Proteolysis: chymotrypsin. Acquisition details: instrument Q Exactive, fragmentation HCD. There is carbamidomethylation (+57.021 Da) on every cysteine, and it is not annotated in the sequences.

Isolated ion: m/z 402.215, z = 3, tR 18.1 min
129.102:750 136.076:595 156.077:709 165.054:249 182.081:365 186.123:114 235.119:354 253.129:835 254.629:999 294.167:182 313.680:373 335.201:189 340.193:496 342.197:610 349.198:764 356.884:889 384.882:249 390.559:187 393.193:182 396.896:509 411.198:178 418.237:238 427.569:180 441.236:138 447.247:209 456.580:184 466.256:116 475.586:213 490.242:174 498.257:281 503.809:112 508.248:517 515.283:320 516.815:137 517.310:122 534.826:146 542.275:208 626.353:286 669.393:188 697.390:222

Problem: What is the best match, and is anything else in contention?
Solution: RHFGKAPGTPH [0.99]

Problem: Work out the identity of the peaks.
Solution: 156.077 y1, 186.123 internal GK, 235.119 y2-H2O, 253.129 y2, 254.629 y5 2+, 294.167 b2, 313.680 b5 2+, 340.193 b6-H2O 2+, 349.198 b6 2+, 411.198 y4, 441.236 b3, 490.242 y5-H2O, 498.257 b4, 508.248 y5, 626.353 b5, 669.393 a6, 697.390 b6

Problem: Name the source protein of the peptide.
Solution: Large ribosomal subunit protein eL18 (RPL18, Q07020), residues 150 to 160.

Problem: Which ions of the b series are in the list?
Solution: b2, b3, b4, b5 and b6.

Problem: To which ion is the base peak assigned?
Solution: That's y5 2+ at m/z 254.629, in other words the last 5 residues (PGTPH), charge 2+.

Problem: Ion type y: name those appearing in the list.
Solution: y1, y2, y4 and y5.